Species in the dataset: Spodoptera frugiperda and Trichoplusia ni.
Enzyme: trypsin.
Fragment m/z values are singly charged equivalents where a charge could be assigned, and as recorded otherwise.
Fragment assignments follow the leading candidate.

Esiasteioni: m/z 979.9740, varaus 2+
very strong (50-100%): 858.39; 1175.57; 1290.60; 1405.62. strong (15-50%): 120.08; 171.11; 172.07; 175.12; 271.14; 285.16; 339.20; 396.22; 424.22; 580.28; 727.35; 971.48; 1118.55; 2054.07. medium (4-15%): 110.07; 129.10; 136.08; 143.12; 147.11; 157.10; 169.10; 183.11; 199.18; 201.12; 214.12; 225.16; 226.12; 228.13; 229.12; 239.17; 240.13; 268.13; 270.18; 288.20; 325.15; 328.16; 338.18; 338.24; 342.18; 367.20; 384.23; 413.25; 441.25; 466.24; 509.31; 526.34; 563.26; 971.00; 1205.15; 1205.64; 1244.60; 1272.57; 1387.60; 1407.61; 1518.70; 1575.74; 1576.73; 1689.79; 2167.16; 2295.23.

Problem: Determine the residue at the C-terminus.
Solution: R, arginine.

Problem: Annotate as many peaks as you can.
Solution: 175.12 -> y1 | 338.18 -> y2 | 466.24 -> y3 | 580.28 -> y4 | 727.35 -> y5 | 858.39 -> y6 | 971.48 -> y7 | 1118.55 -> y8 | 1175.57 -> y9 | 1290.60 -> y10 | 1405.62 -> y11 | 1518.70 -> y12 | 1575.74 -> y13 | 1689.79 -> y14 | 171.11 -> b2 | 270.18 -> b3 | 384.23 -> b4 | 441.25 -> b5 | 563.26 -> y4-NH3 | 1387.60 -> y11-H2O | 367.20 -> b4-NH3 | 424.22 -> b5-NH3 | 143.12 -> a2 | 413.25 -> a5 | 129.10 -> int(GV-CO) | 157.10 -> int(GV) | 172.07 -> int(NG) | 201.12 -> int(ID-CO) | 214.12 -> int(VN) | 229.12 -> int(ID) | 271.14 -> int(GVN) | 285.16 -> int(NGI) | 328.16 -> int(GVNG) | 120.08 -> immonium F | 136.08 -> immonium Y | 1576.73 -> y13 M+1

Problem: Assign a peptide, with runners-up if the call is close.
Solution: IGVNGIDN(+0.98)GFIMFNQYR - 0.99